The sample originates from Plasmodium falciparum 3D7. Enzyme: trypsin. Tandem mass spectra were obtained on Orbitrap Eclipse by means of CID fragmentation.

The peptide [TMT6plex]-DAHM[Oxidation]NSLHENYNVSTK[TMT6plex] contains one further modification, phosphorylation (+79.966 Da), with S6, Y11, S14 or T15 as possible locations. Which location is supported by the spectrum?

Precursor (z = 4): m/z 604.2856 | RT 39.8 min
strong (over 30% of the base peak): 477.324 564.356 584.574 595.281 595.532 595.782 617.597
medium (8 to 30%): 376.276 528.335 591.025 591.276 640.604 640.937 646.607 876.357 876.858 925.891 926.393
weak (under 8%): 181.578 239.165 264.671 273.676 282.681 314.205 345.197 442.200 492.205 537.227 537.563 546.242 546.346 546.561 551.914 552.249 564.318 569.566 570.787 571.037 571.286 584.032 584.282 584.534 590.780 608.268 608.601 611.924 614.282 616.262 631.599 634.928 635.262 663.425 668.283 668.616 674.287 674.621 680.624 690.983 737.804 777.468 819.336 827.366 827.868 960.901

The location is S6: [TMT6plex]-DAHM[Oxidation]NS[Phospho]LHENYNVSTK[TMT6plex]. When tested against b(10)^3 at 492.205, b(8)^2 at 616.262 and b(10)^2 at 737.804, the placement at S6 holds and the placement at Y11 does not. Agreement with y(3) at 564.356, b(12)^3 at 584.574 and b(13)^3 at 617.597 is found for S6 but not for S14. Modification at S6 explains y(3) at 564.356, b(12)^3 at 584.574 and b(13)^3 at 617.597; modification at T15 does not.

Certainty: 0.99
Matched peaks: 239.165 = y(2)^2, 273.676 = y(3)-18^2, 282.681 = y(3)^2, 345.197 = b(1), 376.276 = y(1), 442.200 = b(6)-98^2, 477.324 = y(2), 492.205 = b(10)^3, 546.346 = y(3)-18, 546.561 = b(11)^3, 564.356 = y(3), 584.574 = b(12)^3, 616.262 = b(8)^2, 617.597 = b(13)^3, 646.607 = b(14)^3, 663.425 = y(4), 737.804 = b(10)^2, 777.468 = y(5), 819.336 = b(11)^2, 827.366 = b(12)-98^2, 827.868 = b(12)-98^2 M+1, 876.357 = b(12)^2, 876.858 = b(12)^2 M+1, 925.891 = b(13)^2, 926.393 = b(13)^2 M+1, 960.901 = b(14)-17^2